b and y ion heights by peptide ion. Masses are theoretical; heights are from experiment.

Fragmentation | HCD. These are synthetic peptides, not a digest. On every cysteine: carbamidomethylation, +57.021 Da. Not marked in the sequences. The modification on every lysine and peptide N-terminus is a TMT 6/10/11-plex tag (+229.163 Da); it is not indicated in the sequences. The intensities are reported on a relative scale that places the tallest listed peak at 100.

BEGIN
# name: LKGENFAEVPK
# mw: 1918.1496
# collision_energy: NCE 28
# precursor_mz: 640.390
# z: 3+
237.168 = 10 [y_2++]
376.276 = 7 [y_1+]
443.792 = 13 [b_4++]
473.328 = 100 [y_2+]
500.813 = 17 [b_5++]
572.397 = 13 [y_3+]
574.347 = 23 [b_6++]
609.866 = 30 [b_7++]
674.387 = 57 [b_8++]
701.440 = 10 [y_4+]
723.922 = 40 [b_9++]
772.477 = 7 [y_5+]
END

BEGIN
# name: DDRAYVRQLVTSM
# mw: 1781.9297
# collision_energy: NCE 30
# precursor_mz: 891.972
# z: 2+
150.058 = 3 [y_1+]
237.090 = 3 [y_2+]
345.197 = 19 [b_1+]
460.224 = 12 [b_2+]
553.301 = 6 [b_7++]
616.325 = 3 [b_3+]
617.331 = 2 [b_8++]
662.364 = 33 [y_11++]
673.873 = 3 [b_9++]
719.877 = 100 [y_12++]
723.407 = 5 [b_10++]
773.931 = 3 [b_11++]
817.447 = 9 [b_12++]
933.519 = 2 [y_8+]
1167.619 = 5 [y_10+]
1323.720 = 3 [y_11+]
1438.747 = 2 [y_12+]
END

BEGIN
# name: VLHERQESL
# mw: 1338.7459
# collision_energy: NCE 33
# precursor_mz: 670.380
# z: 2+
329.239 = 64 [b_1+]
432.766 = 41 [b_5++]
442.323 = 46 [b_2+]
496.796 = 12 [b_6++]
561.317 = 100 [b_7++]
579.382 = 25 [b_3+]
604.833 = 44 [b_8++]
632.336 = 37 [y_5+]
708.424 = 31 [b_4+]
761.379 = 18 [y_6+]
864.525 = 7 [b_5+]
898.438 = 51 [y_7+]
1011.522 = 77 [y_8+]
END

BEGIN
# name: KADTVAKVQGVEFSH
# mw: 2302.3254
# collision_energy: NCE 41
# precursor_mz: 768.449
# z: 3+
156.077 = 100 [y_1+]
243.109 = 32 [y_2+]
294.218 = 1 [b_1++]
387.250 = 23 [b_3++]
390.177 = 6 [y_3+]
437.774 = 5 [b_4++]
487.308 = 4 [b_5++]
519.220 = 3 [y_4+]
522.826 = 4 [b_6++]
587.428 = 10 [b_1+]
658.465 = 3 [b_2+]
675.310 = 1 [y_6+]
701.455 = 20 [b_7++]
750.990 = 7 [b_8++]
773.492 = 17 [b_3+]
815.019 = 13 [b_9++]
843.529 = 17 [b_10++]
874.540 = 4 [b_4+]
893.064 = 5 [b_11++]
957.585 = 7 [b_12++]
973.608 = 6 [b_5+]
1044.645 = 7 [b_6+]
END

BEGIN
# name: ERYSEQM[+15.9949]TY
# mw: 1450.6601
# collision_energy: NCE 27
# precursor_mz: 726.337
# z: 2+
182.081 = 7 [y_1+]
283.129 = 27 [y_2+]
359.213 = 7 [b_1+]
430.164 = 7 [y_3+]
447.730 = 19 [b_5++]
511.759 = 24 [b_6++]
585.277 = 67 [b_7++]
635.800 = 100 [b_8++]
678.377 = 5 [b_3+]
894.452 = 28 [b_5+]
1022.510 = 31 [b_6+]
1093.462 = 9 [y_8+]
1169.546 = 15 [b_7+]
END

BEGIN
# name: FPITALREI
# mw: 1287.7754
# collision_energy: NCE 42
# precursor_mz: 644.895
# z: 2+
132.102 = 4 [y_1+]
377.239 = 100 [b_1+]
417.246 = 10 [y_3+]
474.291 = 9 [b_2+]
514.826 = 12 [b_7++]
530.330 = 4 [y_4+]
579.348 = 4 [b_8++]
587.375 = 21 [b_3+]
601.367 = 9 [y_5+]
688.423 = 26 [b_4+]
702.414 = 18 [y_6+]
759.460 = 31 [b_5+]
815.499 = 7 [y_7+]
872.544 = 7 [b_6+]
912.551 = 74 [y_8+]
END

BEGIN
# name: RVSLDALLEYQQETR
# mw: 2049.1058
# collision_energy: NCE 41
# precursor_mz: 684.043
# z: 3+
175.119 = 29 [y_1+]
193.639 = 2 [b_1++]
243.174 = 1 [b_2++]
276.167 = 22 [y_2+]
286.690 = 4 [b_3++]
386.271 = 3 [b_1+]
400.745 = 100 [b_5++]
405.209 = 4 [y_3+]
436.264 = 32 [b_6++]
492.806 = 22 [b_7++]
533.268 = 9 [y_4+]
549.348 = 9 [b_8++]
613.869 = 12 [b_9++]
661.326 = 9 [y_5+]
685.456 = 2 [b_4+]
759.430 = 2 [b_11++]
800.483 = 30 [b_5+]
824.390 = 21 [y_6+]
871.520 = 18 [b_6+]
953.432 = 19 [y_7+]
984.604 = 9 [b_7+]
1066.516 = 10 [y_8+]
1179.600 = 2 [y_9+]
1226.731 = 2 [b_9+]
1250.638 = 4 [y_10+]
END

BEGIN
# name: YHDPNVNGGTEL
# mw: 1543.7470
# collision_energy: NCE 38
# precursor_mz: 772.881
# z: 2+
132.102 = 3 [y_1+]
261.145 = 2 [y_2+]
362.192 = 1 [y_3+]
393.234 = 14 [b_1+]
478.245 = 19 [b_6++]
530.292 = 20 [b_2+]
535.267 = 10 [b_7++]
563.778 = 8 [b_8++]
592.288 = 4 [b_9++]
645.319 = 100 [b_3+]
742.372 = 2 [b_4+]
856.415 = 19 [b_5+]
955.484 = 9 [b_6+]
1069.526 = 5 [b_7+]
1126.548 = 2 [b_8+]
1183.569 = 2 [b_9+]
END

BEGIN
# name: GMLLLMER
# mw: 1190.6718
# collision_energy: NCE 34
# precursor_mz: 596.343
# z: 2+
175.119 = 93 [y_1+]
287.192 = 14 [b_1+]
304.162 = 6 [y_2+]
418.232 = 24 [b_2+]
435.202 = 6 [y_3+]
531.316 = 58 [b_3+]
548.286 = 9 [y_4+]
644.400 = 100 [b_4+]
661.370 = 10 [y_5+]
757.484 = 82 [b_5+]
774.454 = 9 [y_6+]
888.525 = 23 [b_6+]
905.495 = 7 [y_7+]
1017.567 = 24 [b_7+]
END

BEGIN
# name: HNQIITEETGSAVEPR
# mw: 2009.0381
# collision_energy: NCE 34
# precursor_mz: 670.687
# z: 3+
175.119 = 3 [y_1+]
241.140 = 2 [b_2++]
272.172 = 33 [y_2+]
305.169 = 100 [b_3++]
361.711 = 56 [b_4++]
367.229 = 5 [b_1+]
401.214 = 6 [y_3+]
418.253 = 12 [b_5++]
468.777 = 8 [b_6++]
473.235 = 1 [y_9++]
481.272 = 6 [b_2+]
500.283 = 9 [y_4+]
533.298 = 6 [b_7++]
571.320 = 8 [y_5+]
597.819 = 6 [b_8++]
609.331 = 22 [b_3+]
648.343 = 2 [b_9++]
658.352 = 10 [y_6+]
715.373 = 26 [y_7+]
722.415 = 23 [b_4+]
816.421 = 19 [y_8+]
835.499 = 15 [b_5+]
936.546 = 3 [b_6+]
945.464 = 10 [y_9+]
1065.589 = 2 [b_7+]
1074.506 = 6 [y_10+]
1175.554 = 12 [y_11+]
1194.632 = 1 [b_8+]
1288.638 = 3 [y_12+]
END